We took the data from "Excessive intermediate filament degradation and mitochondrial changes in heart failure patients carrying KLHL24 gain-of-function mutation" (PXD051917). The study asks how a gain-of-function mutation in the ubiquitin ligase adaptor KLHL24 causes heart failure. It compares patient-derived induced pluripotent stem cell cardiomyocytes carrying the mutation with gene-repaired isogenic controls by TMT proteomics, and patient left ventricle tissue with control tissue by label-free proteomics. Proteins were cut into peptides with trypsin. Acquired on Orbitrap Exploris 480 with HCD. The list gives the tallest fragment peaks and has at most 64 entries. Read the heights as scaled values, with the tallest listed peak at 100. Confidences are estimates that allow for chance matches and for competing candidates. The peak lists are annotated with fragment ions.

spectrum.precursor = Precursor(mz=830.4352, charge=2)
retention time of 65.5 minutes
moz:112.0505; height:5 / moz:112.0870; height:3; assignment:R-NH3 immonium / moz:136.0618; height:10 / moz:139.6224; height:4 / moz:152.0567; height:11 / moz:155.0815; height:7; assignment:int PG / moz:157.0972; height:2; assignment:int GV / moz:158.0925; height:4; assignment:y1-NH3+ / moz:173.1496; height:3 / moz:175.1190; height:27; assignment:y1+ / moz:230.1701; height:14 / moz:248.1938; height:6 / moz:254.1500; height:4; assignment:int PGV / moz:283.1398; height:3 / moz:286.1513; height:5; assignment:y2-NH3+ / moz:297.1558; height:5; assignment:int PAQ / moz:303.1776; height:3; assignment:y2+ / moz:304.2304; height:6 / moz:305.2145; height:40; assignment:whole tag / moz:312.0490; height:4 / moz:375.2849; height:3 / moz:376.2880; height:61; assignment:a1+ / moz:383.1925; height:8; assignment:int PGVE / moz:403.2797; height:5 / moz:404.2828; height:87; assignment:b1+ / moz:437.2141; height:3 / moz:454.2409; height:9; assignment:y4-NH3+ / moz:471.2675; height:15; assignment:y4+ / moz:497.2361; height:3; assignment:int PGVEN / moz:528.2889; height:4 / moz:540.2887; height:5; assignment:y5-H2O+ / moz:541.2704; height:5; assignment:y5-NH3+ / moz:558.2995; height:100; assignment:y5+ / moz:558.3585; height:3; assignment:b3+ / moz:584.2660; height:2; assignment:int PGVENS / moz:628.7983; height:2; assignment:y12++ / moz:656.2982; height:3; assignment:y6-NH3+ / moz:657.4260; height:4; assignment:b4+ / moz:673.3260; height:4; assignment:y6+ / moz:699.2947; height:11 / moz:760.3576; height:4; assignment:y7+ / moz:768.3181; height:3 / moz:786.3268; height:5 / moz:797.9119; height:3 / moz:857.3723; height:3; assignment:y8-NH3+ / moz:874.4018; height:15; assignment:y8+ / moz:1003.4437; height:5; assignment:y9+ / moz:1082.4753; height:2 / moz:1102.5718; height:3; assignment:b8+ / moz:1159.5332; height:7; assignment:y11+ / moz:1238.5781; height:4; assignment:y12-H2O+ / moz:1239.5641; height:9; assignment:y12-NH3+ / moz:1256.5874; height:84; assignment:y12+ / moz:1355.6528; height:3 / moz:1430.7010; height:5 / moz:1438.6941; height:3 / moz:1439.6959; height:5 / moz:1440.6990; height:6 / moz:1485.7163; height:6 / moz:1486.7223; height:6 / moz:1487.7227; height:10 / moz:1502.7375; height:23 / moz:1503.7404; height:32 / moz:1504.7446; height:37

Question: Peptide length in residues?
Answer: Residues: 13.

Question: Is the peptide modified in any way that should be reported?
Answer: Yes. Reportable: a TMTpro tag on the N-terminus.

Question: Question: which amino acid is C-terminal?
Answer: R = arginine.

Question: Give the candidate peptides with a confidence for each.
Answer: (tmtpro)-VPGVENSDSPAQR (prob. 99%)

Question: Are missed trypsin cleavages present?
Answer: The peptide contains none.

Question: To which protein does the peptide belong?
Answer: Protein phosphatase 1 regulatory subunit 12C (PPP1R12C, Q9BZL4), residues 596 to 608.

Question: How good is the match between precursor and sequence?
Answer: Calculation gives m/z 830.4347, hence an error of +0.6 ppm.